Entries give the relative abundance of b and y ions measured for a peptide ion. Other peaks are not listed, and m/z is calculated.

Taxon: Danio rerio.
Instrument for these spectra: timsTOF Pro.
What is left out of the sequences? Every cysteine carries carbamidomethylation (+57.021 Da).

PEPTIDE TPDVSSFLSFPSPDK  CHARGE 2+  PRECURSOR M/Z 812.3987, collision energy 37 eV
262.140(479) (y2)
314.135(552) (b3)
359.193(999) (y3)
413.203(687) (b4)
446.225(593) (y4)
500.235(552) (b5)
543.277(999) (y5)
587.267(250) (b6)
690.346(479) (y6)
734.336(416) (b7)
777.378(187) (y7)
847.420(250) (b8)
890.462(437) (y8)
934.452(406) (b9)
1037.530(312) (y9)
1081.520(343) (b10)
1124.562(354) (y10)
1211.594(323) (y11)

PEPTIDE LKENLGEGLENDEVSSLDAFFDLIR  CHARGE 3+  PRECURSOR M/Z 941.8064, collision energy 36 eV
243.140(999) (b4 2+)
371.229(323) (b3)
401.287(384) (y3)
485.272(307) (b4)
516.314(815) (y4)
555.303(154) (y9 2+)
598.356(138) (b5)
598.819(307) (y10 2+)
642.335(968) (y11 2+)
656.823(338) (b12 2+)
663.382(768) (y5)
691.869(753) (y12 2+)
721.344(645) (b13 2+)
770.878(353) (b14 2+)
810.451(430) (y6)
857.910(707) (b16 2+)
881.488(277) (y7)
914.452(599) (b17 2+)
954.525(138) (b9)
971.966(154) (b18 2+)
996.515(922) (y8)
1109.599(369) (y9)
1154.553(692) (b21 2+)
1196.631(138) (y10)
1283.663(522) (y11)

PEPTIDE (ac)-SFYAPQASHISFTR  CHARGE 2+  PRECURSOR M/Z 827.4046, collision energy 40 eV
276.167(162) (y2)
277.118(165) (b2)
423.235(40) (y3)
440.182(999) (b3)
510.267(290) (y4)
511.219(507) (b4)
608.271(31) (b5)
623.351(101) (y5)
736.330(168) (b6)
760.410(275) (y6)
807.367(113) (b7)
847.442(293) (y7)
894.399(95) (b8)
918.479(119) (y8)
1031.458(31) (b9)
1046.538(137) (y9)
1143.591(480) (y10)
1214.628(27) (y11)

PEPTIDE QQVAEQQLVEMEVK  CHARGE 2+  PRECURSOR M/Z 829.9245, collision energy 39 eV
246.181(306) (y2)
257.124(746) (b2)
356.193(999) (b3)
375.224(626) (y3)
427.230(240) (b4)
506.264(706) (y4)
556.273(653) (b5)
635.307(426) (y5)
734.375(679) (y6)
847.459(320) (y7)
925.474(559) (b8)
975.518(413) (y8)
1103.577(266) (y9)

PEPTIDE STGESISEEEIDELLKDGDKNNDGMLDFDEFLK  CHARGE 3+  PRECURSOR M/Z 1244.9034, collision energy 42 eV
375.151(519) (b4)
407.265(826) (y3)
536.308(999) (y4)
575.267(500) (b6)
798.403(672) (y6)
929.420(615) (y16 2+)
1049.427(557) (b10)
1228.586(615) (y21 2+)
1468.153(230) (b27 2+)

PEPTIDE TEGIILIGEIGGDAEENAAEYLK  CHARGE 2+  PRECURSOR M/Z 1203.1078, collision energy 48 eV
401.203(999) (b4)
423.260(230) (y3)
514.287(743) (b5)
627.371(230) (b6)
694.377(230) (y6)
740.455(666) (b7)
797.477(845) (b8)
926.519(230) (b9)
937.463(743) (y8)
1137.542(256) (y10)

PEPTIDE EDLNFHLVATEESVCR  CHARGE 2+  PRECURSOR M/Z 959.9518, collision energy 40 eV
358.161(46) (b3)
472.204(176) (b4)
521.250(139) (y4)
619.272(227) (b5)
756.331(250) (b6)
779.335(51) (y6)
869.415(97) (b7)
880.383(106) (y7)
951.420(999) (y8)
968.484(194) (b8)
1039.521(176) (b9)
1050.488(278) (y9)
1163.573(194) (y10)
1300.631(245) (y11)

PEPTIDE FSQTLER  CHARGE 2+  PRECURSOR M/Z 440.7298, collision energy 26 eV
235.108(129) (b2)
304.162(108) (y2)
417.246(430) (y3)
464.214(64) (b4)
518.293(862) (y4)
646.352(999) (y5)
733.384(736) (y6)

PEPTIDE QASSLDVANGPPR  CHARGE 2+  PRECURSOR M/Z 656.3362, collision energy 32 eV
272.172(101) (y2)
287.135(188) (b3)
369.224(327) (y3)
374.167(204) (b4)
426.246(286) (y4)
487.251(65) (b5)
540.289(520) (y5)
602.278(166) (b6)
611.326(999) (y6)
701.346(73) (b7)
710.394(651) (y7)
772.384(27) (b8)
825.421(770) (y8)
886.427(52) (b9)
938.505(150) (y9)
943.448(24) (b10)
1025.537(117) (y10)
1112.569(171) (y11)
1183.607(24) (y12)

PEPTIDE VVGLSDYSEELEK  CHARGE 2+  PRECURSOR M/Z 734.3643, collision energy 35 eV
199.144(276) (b2)
256.166(631) (b3)
276.155(986) (y2)
369.250(631) (b4)
389.239(618) (y3)
518.282(657) (y4)
571.309(381) (b6)
647.325(302) (y5)
734.357(999) (y6)
734.372(802) (b7)
821.404(118) (b8)
897.420(276) (y7)
1012.447(394) (y8)
1099.479(394) (y9)
1212.563(421) (y10)
1269.584(289) (y11)
1368.653(605) (y12)